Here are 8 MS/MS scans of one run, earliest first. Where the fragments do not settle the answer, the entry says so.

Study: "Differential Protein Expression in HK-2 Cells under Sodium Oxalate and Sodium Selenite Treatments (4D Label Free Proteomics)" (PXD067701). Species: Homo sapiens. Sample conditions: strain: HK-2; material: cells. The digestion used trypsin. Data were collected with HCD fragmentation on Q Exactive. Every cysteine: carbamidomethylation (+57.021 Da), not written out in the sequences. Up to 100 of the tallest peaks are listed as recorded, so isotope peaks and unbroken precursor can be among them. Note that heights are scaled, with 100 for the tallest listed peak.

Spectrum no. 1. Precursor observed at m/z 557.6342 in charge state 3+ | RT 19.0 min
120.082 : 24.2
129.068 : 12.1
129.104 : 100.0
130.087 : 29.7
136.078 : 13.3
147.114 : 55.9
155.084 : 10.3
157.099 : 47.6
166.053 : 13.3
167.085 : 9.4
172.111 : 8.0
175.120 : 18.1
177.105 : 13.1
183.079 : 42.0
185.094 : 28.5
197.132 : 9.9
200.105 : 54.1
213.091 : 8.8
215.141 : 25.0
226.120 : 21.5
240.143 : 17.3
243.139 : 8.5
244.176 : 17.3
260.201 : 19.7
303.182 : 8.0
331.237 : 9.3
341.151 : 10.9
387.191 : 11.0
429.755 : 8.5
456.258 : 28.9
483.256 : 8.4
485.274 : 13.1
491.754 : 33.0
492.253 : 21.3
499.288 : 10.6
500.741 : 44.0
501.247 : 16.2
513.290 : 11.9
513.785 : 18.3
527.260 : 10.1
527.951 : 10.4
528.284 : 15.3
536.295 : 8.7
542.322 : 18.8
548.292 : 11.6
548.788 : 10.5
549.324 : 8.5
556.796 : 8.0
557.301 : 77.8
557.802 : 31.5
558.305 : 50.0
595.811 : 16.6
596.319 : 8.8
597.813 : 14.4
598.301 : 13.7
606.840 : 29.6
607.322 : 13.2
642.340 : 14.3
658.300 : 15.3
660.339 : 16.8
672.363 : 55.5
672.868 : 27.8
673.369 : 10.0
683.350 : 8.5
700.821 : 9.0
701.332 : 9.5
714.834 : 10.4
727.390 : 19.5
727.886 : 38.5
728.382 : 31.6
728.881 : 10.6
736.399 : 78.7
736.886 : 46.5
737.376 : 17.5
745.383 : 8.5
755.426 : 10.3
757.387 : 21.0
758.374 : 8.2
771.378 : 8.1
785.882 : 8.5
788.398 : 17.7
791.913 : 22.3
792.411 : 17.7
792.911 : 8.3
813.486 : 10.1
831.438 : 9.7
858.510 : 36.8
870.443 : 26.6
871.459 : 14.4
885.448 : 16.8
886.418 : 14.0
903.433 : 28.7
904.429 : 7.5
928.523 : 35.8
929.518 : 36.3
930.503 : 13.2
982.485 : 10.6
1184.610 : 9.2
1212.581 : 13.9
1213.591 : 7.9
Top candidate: AQQMENRPSVQAALK - very strong
Backbone bonds with an ion: 8 of 14
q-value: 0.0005
Protein match: Chromatin target of PRMT1 protein (CHTOP, Q9Y3Y2)
Annotated peaks: 147.114 y1 +K | 260.201 y2 +L | 331.237 y3 +A | 813.486 y8 | 542.322 y10²⁺ +NR | 606.840 y11²⁺ +E | 672.363 y12²⁺ +M | 736.399 y13²⁺ +Q | 200.105 b2 +AQ | 129.104 y1-H2O | 130.087 y1-NH3 | 727.390 y13-H2O²⁺ | 727.886 y13-NH3²⁺ | 791.913 y14-NH3²⁺ | 183.079 b2-NH3 | 172.111 a2 | 672.868 y12²⁺ iso1 | 673.369 y12²⁺ iso2 | 728.382 y13-NH3²⁺ iso1 | 728.881 y13-NH3²⁺ iso2 | 792.411 y14-NH3²⁺ iso1 | 792.911 y14-NH3²⁺ iso2

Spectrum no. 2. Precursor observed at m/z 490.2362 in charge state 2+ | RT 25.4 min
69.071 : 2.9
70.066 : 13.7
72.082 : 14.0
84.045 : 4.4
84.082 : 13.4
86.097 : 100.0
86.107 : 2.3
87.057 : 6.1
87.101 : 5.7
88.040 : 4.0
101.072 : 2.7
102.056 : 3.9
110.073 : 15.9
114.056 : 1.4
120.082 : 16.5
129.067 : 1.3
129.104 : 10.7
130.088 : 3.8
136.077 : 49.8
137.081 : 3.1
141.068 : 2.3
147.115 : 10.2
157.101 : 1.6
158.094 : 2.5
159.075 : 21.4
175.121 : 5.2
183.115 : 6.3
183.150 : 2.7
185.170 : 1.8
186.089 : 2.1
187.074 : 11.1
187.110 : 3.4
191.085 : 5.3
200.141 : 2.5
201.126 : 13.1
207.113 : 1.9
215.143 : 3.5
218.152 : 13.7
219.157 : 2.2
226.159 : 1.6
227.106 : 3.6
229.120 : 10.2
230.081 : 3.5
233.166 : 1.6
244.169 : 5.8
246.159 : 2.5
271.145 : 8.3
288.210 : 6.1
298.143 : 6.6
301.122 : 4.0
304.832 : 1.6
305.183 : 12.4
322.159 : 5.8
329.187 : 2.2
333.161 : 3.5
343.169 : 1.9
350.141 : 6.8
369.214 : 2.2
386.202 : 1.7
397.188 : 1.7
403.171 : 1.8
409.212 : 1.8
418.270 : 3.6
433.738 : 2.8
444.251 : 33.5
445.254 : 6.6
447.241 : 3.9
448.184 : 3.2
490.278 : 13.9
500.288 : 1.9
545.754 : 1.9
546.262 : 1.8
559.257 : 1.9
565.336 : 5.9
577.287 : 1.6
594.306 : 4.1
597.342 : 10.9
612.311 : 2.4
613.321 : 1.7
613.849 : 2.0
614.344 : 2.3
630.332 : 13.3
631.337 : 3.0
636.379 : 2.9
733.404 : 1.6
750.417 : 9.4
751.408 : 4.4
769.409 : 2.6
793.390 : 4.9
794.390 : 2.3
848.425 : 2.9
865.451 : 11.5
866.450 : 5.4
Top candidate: DAYWPEAK - very strong
Backbone bonds with an ion: 5 of 7
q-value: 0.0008
Protein match: Scaffold attachment factor B1 (SAFB, Q15424)
Annotated peaks: 147.115 y1 +K | 218.152 y2 +A | 444.251 y4 +PE | 630.332 y5 +W | 793.390 y6 +Y | 187.074 b2 +DA | 350.141 b3 +Y | 129.104 y1-H2O | 130.088 y1-NH3 | 200.141 y2-H2O | 201.126 y2-NH3 | 329.187 y3-H2O | 88.040 a1 | 298.143 PEA internal | 70.066 immonium P | 84.045 immonium E-H2O | 84.082 immonium K-NH3 | 102.056 immonium E | 136.077 immonium Y | 137.081 immonium Y iso1 | 219.157 y2 iso1 | 445.254 y4 iso1 | 631.337 y5 iso1 | 794.390 y6 iso1

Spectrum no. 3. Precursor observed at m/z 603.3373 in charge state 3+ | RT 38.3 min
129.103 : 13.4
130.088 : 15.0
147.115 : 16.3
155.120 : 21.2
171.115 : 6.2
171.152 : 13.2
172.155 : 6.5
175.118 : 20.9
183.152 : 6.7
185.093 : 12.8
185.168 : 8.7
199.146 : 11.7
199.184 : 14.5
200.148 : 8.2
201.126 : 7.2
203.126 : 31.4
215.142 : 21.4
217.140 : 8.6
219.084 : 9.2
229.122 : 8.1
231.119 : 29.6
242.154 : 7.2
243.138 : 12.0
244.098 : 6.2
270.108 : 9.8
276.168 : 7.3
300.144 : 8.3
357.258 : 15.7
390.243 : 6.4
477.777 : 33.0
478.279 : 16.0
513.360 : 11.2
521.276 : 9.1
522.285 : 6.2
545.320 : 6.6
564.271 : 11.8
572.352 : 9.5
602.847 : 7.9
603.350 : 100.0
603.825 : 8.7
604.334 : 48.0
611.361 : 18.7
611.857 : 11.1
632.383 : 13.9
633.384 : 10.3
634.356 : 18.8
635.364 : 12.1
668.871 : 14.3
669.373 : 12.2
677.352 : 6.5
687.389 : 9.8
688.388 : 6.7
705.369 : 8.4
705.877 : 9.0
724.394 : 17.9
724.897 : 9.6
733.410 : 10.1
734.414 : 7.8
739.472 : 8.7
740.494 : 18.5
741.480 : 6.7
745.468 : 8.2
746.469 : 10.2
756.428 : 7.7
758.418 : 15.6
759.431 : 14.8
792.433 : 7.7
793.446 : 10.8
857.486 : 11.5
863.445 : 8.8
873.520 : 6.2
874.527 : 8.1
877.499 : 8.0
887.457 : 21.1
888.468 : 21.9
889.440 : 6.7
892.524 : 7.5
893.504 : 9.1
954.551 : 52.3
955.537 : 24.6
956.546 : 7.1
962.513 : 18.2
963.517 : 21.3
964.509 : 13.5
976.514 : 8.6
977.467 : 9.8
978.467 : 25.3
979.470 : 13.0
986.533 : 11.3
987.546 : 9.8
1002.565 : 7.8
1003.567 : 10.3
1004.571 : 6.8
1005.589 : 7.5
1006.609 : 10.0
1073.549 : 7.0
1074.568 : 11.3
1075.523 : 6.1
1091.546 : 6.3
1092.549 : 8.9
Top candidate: VMIQDGPLPTGADKPLR - very strong
Backbone bonds with an ion: 8 of 16
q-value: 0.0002
Protein match: Far upstream element-binding protein 3 (FUBP3, Q96I24)
Annotated peaks: 175.118 y1 +R | 513.360 y4 +KPL | 756.428 y7 +GAD | 857.486 y8 +T | 954.551 y9 +P | 477.777 y9²⁺ | 611.361 y12²⁺ +GPL | 668.871 y13²⁺ +D | 231.119 b2 +VM | 724.394 y14-NH3²⁺ | 1091.546 b11-H2O | 1092.549 b11-NH3 | 203.126 a2 | 478.279 y9²⁺ iso1 | 611.857 y12²⁺ iso1 | 669.373 y13²⁺ iso1 | 724.897 y14-NH3²⁺ iso1

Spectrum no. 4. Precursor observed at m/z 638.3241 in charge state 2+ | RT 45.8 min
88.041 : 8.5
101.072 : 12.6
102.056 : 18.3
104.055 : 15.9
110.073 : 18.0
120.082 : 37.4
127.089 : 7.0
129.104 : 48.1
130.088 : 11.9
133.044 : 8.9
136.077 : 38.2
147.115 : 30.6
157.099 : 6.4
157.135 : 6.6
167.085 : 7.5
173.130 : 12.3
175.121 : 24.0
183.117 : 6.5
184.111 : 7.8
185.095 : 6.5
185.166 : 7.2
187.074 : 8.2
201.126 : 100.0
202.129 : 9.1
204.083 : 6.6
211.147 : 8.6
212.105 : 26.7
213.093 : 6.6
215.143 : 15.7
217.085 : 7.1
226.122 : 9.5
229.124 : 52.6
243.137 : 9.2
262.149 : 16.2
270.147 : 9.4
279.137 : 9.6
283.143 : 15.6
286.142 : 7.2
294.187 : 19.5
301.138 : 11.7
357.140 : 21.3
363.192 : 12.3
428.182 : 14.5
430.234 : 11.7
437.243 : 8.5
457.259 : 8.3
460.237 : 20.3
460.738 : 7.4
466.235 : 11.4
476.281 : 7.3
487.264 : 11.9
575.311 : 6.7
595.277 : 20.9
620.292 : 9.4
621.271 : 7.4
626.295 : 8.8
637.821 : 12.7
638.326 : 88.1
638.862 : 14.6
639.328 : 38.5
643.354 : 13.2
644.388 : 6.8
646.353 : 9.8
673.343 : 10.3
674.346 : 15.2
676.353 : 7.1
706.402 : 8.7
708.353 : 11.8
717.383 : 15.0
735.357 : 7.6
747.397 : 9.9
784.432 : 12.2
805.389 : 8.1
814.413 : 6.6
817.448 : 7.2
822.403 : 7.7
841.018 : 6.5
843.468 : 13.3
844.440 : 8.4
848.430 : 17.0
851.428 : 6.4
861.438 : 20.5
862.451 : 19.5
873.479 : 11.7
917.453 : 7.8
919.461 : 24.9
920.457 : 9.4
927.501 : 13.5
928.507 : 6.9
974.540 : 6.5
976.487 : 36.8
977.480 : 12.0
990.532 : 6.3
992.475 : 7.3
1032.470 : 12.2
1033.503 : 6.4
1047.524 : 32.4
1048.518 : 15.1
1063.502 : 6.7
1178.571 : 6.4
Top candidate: DIAGPNLEGDFK - very strong
Backbone bonds with an ion: 9 of 11
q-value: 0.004
Protein match: Neuroblast differentiation-associated protein AHNAK (AHNAK, Q09666)
Annotated peaks: 147.115 y1 +K | 294.187 y2 +F | 466.235 y4 +GD | 595.277 y5 +E | 708.353 y6 +L | 822.403 y7 +N | 919.461 y8 +P | 460.237 y8²⁺ | 976.487 y9 +G | 1047.524 y10 +A | 229.124 b2 +DI | 129.104 y1-H2O | 130.088 y1-NH3 | 805.389 y7-NH3 | 88.041 a1 | 201.126 a2 | 638.326 precursor²⁺ | 226.122 AGP internal | 102.056 immonium E | 120.082 immonium F | 202.129 a2 iso1 | 460.738 y8²⁺ iso1 | 920.457 y8 iso1

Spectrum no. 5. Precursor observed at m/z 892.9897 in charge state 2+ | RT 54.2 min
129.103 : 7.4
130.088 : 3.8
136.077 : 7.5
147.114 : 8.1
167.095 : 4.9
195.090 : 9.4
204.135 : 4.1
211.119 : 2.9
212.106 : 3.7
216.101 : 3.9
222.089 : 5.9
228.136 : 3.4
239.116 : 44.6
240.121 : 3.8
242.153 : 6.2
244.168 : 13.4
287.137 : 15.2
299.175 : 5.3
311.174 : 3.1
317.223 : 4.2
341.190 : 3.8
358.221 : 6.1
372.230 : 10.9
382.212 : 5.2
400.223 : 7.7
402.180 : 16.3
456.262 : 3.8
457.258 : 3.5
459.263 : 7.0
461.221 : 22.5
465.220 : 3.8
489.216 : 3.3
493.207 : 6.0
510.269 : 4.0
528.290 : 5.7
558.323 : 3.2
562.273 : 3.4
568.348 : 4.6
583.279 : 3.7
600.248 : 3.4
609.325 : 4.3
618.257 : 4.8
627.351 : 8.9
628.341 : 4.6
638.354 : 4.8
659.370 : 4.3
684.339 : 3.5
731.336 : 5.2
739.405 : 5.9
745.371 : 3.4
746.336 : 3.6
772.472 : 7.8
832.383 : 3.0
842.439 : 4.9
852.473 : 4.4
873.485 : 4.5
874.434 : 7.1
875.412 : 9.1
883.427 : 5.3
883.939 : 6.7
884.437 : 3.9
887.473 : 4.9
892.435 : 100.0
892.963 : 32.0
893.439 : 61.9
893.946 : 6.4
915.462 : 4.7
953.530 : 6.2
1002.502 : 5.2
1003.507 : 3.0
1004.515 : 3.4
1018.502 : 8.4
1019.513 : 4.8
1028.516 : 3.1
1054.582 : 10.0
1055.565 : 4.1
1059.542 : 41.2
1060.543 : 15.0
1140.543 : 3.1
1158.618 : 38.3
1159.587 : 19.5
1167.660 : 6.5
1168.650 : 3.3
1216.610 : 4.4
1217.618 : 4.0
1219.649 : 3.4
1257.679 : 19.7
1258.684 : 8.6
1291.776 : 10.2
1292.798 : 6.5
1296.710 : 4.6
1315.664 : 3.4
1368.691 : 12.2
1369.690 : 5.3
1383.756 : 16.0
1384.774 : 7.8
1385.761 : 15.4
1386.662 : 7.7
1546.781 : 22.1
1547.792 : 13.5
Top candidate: ASAGIQVVGDDLTVTNPK - very strong
Backbone bonds with an ion: 13 of 17
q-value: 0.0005
Protein match: Alpha-enolase (ENO1, P06733)
Annotated peaks: 147.114 y1 +K | 244.168 y2 +P | 459.263 y4 +TN | 558.323 y5 +V | 659.370 y6 +T | 772.472 y7 +L | 887.473 y8 +D | 1002.502 y9 +D | 1059.542 y10 +G | 1158.618 y11 +V | 1257.679 y12 +V | 1385.761 y13 +Q | 287.137 b4 | 400.223 b5 +I | 528.290 b6 +Q | 627.351 b7 +V | 129.103 y1-H2O | 130.088 y1-NH3 | 341.190 y3-NH3 | 1368.691 y13-NH3 | 212.106 b3-H2O | 382.212 b5-H2O | 510.269 b6-H2O | 609.325 b7-H2O | 372.230 a5 | 216.101 SAG internal | 242.153 AGI internal | 299.175 GIQ internal | 1003.507 y9 iso1 | 1004.515 y9 iso2 | 1060.543 y10 iso1 | 1258.684 y12 iso1 | 1369.690 y13-NH3 iso1

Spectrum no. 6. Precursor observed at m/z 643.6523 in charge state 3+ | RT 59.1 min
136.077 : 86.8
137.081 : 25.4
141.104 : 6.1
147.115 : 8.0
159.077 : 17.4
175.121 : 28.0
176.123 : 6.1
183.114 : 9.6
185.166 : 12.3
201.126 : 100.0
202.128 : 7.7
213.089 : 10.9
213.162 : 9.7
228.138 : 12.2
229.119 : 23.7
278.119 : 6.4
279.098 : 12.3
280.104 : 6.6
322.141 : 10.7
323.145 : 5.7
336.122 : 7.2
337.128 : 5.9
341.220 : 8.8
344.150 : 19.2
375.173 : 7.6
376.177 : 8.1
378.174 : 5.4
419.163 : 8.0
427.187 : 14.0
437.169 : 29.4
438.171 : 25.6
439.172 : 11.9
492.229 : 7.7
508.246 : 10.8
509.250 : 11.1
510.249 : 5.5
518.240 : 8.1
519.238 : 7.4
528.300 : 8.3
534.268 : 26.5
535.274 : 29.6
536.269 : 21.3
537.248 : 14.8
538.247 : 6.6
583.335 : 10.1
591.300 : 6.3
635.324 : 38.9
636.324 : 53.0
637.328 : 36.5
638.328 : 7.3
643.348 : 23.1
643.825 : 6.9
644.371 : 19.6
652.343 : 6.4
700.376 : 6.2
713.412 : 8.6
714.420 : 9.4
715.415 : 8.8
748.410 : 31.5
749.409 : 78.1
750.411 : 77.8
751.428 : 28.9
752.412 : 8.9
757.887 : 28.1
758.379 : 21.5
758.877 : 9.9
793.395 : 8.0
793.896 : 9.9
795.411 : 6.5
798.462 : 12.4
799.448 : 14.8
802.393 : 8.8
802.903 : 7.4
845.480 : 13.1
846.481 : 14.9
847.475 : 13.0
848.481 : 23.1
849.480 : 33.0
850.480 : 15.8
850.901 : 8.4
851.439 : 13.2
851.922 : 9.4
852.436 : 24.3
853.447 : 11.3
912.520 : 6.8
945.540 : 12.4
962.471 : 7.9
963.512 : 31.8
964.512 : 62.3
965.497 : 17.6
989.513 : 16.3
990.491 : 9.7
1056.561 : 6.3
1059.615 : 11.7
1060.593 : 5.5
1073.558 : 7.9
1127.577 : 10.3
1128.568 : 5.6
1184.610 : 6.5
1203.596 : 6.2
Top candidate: DIDAPDVDVHGPDWHLK - very strong
Backbone bonds with an ion: 9 of 16
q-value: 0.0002
Protein match: Neuroblast differentiation-associated protein AHNAK (AHNAK, Q09666)
Annotated peaks: 147.115 y1 +K | 583.335 y4 +WHL | 795.411 y6 +PD | 852.436 y7 +G | 989.513 y8 +H | 1203.596 y10 +DV | 757.887 y13²⁺ +PDV | 793.395 y14²⁺ +A | 850.901 y15²⁺ +D | 229.119 b2 +DI | 344.150 b3 +D | 536.269 y9-NH3²⁺ | 201.126 a2 | 202.128 a2 iso1 | 793.896 y14²⁺ iso1

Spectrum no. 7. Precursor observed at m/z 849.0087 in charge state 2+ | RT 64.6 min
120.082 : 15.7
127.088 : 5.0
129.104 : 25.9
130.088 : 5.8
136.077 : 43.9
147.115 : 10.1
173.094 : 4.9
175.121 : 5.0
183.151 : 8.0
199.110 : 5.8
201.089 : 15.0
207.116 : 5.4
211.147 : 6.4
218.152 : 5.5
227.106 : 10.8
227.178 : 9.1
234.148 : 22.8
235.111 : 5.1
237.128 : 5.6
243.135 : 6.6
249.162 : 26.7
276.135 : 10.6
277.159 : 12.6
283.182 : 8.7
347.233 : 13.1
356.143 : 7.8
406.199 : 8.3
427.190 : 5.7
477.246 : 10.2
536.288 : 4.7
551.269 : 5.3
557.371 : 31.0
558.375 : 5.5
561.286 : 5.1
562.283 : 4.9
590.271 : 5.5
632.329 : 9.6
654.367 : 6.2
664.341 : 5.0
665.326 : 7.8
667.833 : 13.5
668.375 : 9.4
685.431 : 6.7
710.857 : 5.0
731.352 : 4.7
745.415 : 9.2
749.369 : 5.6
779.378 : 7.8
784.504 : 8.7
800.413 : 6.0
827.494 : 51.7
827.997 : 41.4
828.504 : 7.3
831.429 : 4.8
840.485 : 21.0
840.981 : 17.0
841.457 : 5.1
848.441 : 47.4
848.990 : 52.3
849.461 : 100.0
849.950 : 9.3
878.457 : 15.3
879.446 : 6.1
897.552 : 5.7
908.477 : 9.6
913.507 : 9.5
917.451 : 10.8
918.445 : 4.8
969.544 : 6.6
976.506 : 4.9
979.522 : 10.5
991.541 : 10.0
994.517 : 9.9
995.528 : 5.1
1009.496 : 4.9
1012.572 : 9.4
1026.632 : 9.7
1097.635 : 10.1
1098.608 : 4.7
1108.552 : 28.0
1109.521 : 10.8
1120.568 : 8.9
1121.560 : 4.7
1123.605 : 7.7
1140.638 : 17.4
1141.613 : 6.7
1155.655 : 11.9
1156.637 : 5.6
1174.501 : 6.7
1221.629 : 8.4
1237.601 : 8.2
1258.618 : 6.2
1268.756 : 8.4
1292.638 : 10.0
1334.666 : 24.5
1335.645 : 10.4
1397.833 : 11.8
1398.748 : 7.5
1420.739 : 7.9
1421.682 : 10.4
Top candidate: KK(+43.01)ELEEIVQPIISK - moderate; K(+43.01)KELEEIVQPIISK - very weak
Protein match: Endoplasmic reticulum chaperone BiP (HSPA5, P11021)
Annotated peaks, taking the likeliest candidate: 147.115 y1 +K | 234.148 y2 +S | 347.233 y3 +I | 557.371 y5 +PI | 685.431 y6 +Q | 784.504 y7 +V | 1026.632 y9 +EI | 1268.756 y11 +LE | 800.413 b6 | 913.507 b7 +I | 1012.572 b8 +V | 1140.638 b9 +Q | 129.104 y1-H2O | 130.088 y1-NH3 | 283.182 b2-NH3 | 1123.605 b9-NH3 | 840.485 precursor-NH3²⁺ | 558.375 y5 iso1 | 840.981 precursor-NH3²⁺ iso1

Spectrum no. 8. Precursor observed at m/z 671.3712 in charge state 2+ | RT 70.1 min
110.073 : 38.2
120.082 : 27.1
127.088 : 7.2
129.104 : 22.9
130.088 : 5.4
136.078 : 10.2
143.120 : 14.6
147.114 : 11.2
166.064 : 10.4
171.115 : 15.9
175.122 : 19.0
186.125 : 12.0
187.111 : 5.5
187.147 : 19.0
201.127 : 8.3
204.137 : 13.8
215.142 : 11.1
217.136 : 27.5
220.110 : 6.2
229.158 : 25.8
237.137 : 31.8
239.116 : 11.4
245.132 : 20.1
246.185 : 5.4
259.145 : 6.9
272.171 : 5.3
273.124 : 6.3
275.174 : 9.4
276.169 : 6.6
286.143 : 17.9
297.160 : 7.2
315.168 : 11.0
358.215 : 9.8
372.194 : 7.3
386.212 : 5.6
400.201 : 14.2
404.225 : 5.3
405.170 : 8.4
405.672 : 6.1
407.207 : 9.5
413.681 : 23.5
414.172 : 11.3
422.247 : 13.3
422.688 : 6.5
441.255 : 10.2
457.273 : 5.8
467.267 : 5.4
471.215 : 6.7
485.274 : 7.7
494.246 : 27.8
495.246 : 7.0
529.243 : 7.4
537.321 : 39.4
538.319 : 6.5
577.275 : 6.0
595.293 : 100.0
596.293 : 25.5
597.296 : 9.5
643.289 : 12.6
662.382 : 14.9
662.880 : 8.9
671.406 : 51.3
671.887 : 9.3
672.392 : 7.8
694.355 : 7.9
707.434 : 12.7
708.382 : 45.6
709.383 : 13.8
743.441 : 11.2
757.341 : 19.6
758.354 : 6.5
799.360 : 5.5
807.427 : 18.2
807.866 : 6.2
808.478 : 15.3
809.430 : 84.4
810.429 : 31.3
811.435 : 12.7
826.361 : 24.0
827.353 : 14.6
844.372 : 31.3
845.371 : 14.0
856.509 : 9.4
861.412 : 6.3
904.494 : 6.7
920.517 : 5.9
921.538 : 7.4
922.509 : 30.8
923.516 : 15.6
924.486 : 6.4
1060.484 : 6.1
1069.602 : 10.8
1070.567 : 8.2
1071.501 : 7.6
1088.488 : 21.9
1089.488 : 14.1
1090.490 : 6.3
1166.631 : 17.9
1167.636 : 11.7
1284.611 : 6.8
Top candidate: GTFDLTGIPPAPR - moderate
Annotated peaks: 175.122 y1 +R | 272.171 y2 +P | 537.321 y5 +PPA | 707.434 y7 +GI | 808.478 y8 +T | 1070.567 b11 | 1166.631 y11-NH3 | 120.082 immonium F | 538.319 y5 iso1 | 1167.636 y11-NH3 iso1